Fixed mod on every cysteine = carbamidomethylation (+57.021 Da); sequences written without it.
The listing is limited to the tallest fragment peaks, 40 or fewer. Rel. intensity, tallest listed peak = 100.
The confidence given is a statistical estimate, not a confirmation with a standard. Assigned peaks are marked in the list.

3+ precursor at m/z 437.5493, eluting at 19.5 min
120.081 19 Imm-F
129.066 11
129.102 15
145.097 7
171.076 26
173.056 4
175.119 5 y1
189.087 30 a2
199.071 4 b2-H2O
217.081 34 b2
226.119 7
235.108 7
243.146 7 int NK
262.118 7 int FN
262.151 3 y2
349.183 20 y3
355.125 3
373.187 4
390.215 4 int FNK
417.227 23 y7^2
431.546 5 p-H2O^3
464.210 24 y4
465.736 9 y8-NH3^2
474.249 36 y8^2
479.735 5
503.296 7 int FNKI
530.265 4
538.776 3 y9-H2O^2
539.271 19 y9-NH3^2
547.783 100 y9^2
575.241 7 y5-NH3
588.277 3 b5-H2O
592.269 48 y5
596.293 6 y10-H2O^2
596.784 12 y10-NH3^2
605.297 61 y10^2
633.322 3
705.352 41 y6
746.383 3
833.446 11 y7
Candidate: TDFNKIQDSSR [0.99]
Mods: none; Bond coverage: 10 of 10; Observed mass: 1309.626 Da; Stretches of unproven order: none

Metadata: Conditions of this sample: run type: standard. The method of fragmentation was HCD. The peptides are synthetic standards.